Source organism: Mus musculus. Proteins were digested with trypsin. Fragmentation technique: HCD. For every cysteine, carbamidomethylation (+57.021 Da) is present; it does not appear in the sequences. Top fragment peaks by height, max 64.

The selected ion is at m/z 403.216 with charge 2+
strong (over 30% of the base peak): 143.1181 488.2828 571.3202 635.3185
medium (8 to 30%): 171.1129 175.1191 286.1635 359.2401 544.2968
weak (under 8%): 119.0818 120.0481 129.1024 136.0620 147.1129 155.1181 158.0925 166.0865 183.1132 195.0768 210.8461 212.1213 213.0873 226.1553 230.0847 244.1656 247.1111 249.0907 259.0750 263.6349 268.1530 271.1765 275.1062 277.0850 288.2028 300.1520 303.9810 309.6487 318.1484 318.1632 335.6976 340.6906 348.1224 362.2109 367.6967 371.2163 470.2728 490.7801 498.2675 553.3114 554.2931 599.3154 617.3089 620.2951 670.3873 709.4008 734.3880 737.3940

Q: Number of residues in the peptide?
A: 7 residues in total.

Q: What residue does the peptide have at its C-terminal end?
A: Arginine (R).

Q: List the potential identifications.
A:
1) AVM[+15.9949]EALR	very strong

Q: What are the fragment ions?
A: 143.1181 a2, 158.0925 y1-NH3, 171.1129 b2, 175.1191 y1, 247.1111 internal-VM[+15.9949], 249.0907 internal-M[+15.9949]E-CO, 259.0750 internal-M[+15.9949]E-H2O, 271.1765 y2-NH3, 277.0850 internal-M[+15.9949]E, 286.1635 y5-CH4SO^2+, 288.2028 y2, 309.6487 y5-NH3^2+, 318.1484 b3, 318.1632 y5^2+, 335.6976 y6-CH4SO^2+, 348.1224 internal-M[+15.9949]EA, 359.2401 y3, 367.6967 y6^2+, 371.2163 p-CH4SO^2+, 470.2728 y4-H2O, 488.2828 y4, 571.3202 y5-CH4SO, 617.3089 y5-H2O, 635.3185 y5, 670.3873 y6-CH4SO, 734.3880 y6

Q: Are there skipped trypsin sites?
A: There are none.